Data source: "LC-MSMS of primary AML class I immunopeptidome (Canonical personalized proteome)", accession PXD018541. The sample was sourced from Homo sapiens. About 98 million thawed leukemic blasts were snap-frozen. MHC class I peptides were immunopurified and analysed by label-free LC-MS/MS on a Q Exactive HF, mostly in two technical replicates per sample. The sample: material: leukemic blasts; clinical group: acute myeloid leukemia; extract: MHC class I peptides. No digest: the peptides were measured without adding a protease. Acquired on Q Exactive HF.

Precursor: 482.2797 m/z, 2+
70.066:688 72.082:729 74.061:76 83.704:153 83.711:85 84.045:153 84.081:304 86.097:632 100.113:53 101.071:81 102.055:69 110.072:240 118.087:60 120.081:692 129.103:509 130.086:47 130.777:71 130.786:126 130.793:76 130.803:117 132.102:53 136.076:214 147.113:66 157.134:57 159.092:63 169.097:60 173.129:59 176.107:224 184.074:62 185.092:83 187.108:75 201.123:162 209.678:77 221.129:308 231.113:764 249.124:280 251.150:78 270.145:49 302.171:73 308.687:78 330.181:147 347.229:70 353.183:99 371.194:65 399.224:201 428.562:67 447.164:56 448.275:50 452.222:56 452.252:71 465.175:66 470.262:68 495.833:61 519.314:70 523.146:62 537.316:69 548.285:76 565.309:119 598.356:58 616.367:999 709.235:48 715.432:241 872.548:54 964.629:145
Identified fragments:
m/z 147.113: y1
m/z 347.229: y3
m/z 448.275: y4
m/z 519.314: y5
m/z 616.367: y6
m/z 308.687: y6++
m/z 715.432: y7
m/z 249.124: b2
m/z 129.103: y1-H2O
m/z 130.086: y1-NH3
m/z 598.356: y6-H2O
m/z 231.113: b2-H2O
m/z 330.181: b3-H2O
m/z 221.129: a2
m/z 169.097: internal PA
m/z 173.129: internal TV-CO
m/z 201.123: internal TV
m/z 270.145: internal PAT
m/z 302.171: internal TTV
m/z 371.194: internal PATT
m/z 470.262: internal PATTV
m/z 70.066: immonium P
m/z 72.082: immonium V
m/z 74.061: immonium T
m/z 84.081: immonium K-NH3
m/z 120.081: immonium F
Suggested sequence: FTVPATTVK
Estimated confidence: 0.99
Mods: none
Theoretical neutral mass: 962.5437 Da
Share of listed intensity explained: 62%
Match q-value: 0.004
Residues the ladder does not order: F1-T2, T7-V8